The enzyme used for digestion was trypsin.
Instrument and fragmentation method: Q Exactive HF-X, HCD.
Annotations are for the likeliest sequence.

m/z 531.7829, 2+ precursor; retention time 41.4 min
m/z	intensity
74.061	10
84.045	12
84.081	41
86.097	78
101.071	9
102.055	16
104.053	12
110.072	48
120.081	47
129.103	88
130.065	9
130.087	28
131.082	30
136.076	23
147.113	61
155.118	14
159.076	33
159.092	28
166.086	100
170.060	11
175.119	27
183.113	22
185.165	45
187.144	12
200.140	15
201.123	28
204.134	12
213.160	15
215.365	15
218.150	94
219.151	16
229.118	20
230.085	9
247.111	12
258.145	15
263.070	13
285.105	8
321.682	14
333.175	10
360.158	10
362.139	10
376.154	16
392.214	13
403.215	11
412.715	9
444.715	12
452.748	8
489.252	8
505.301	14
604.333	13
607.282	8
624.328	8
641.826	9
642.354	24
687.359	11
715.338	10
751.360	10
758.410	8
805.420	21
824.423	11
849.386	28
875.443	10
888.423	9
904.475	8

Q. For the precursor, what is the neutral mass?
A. 1061.551 Da. Working: subtract the proton mass 1.00728 from the m/z, then multiply by 2.

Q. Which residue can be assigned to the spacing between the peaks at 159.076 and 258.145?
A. The match is valine (V): gap 99.069, residue mass 99.068.

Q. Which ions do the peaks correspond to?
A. 74.06 [Imm-T], 84.08 [Imm-K-NH3], 86.10 [Imm-L/I], 110.07 [Imm-H], 129.10 [y1-H2O], 130.09 [y1-NH3], 131.08 [a2], 136.08 [Imm-Y], 147.11 [y1], 159.08 [b2], 204.13 [y2], 258.15 [b3], 321.68 [y6 2+], 392.21 [y4], 403.22 [y7 2+], 452.75 [y8 2+], 505.30 [y5], 642.35 [y6], 805.42 [y7]

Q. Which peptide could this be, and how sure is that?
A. {"SAVYHLSTGK": 0.99}

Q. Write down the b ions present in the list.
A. b2 and b3.

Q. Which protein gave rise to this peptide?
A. Uncharacterized protein (Esi_0016_0019, D7FLH0), residues 394 to 403.

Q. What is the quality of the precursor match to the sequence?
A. The error is +0.6 ppm relative to the theoretical m/z of 531.7826.